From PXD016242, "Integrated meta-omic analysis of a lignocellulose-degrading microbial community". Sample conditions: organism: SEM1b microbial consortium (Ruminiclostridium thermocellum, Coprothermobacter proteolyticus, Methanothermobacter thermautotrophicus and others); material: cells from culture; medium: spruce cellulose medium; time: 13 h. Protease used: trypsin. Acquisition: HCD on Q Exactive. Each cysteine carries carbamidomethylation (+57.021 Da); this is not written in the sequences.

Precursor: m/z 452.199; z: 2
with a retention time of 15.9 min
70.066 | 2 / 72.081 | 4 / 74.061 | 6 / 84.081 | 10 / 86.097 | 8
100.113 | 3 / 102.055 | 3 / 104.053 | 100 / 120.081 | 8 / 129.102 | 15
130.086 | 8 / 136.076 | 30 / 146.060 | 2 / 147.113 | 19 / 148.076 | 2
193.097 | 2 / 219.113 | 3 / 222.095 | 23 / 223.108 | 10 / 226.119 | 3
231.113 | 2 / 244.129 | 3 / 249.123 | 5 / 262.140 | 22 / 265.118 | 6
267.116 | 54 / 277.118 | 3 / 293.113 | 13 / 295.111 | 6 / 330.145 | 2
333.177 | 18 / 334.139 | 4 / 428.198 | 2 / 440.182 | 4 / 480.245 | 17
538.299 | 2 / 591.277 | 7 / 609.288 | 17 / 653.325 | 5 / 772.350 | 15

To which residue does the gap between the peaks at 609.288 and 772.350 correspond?
The difference is 163.062, which corresponds to tyrosine (Y), residue mass 163.063.

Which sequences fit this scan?
* MYEFADK 99%

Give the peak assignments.
84.081: imm K-NH3
102.055: imm E
104.053: imm M
120.081: imm F
129.102: y1-H2O
130.086: y1-NH3
136.076: imm Y
147.113: y1
219.113: int. FA
244.129: y2-H2O
249.123: int. EF-CO
262.140: y2
265.118: int. YE-CO
267.116: a2
277.118: int. EF
293.113: int. YE
295.111: b2
333.177: y3
334.139: int. FAD
440.182: int. YEF
480.245: y4
591.277: y5-H2O
609.288: y5
772.350: y6

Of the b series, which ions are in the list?
b2.